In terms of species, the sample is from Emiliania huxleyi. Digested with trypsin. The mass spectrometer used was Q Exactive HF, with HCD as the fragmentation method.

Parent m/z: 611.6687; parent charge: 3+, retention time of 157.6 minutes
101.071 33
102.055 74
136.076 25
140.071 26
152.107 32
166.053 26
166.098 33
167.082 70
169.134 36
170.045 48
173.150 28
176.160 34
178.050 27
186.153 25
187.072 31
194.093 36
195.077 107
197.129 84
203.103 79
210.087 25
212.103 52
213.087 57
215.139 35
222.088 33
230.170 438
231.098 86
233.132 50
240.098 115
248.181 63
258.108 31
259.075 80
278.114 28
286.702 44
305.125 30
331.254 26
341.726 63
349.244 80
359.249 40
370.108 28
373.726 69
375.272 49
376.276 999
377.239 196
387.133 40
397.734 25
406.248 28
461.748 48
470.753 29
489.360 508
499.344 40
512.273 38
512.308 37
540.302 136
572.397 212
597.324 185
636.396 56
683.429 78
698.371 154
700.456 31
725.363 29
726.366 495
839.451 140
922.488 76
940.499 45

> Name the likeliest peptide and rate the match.
[TMT6plex]-FYGELTEQM[Oxidation]IK[TMT6plex]
Conf.: 99%

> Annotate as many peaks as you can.
376.276 is y1, 489.360 is y2, 726.366 is b4, 230.170 is tag ion, 572.397 is y3-CH4SO, 377.239 is b1, 597.324 is b3, 698.371 is a4, 839.451 is b5, 540.302 is b2, 240.098 is internal EQ-H2O, 231.098 is internal TE, 197.129 is internal LT-H2O, 349.244 is a1, 203.103 is internal TE-CO, 922.488 is b6-H2O, 102.055 is immonium E, 213.087 is internal TE-H2O, 636.396 is y3, 940.499 is b6, 359.249 is y1-NH3, 512.308 is a2, 215.139 is internal LT, 101.071 is immonium Q, 700.456 is y4-CH4SO, 187.072 is internal GE, 258.108 is internal EQ, 136.076 is immonium Y

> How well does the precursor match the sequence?
That is an error of +2.6 ppm, since the calculated m/z is 611.6671.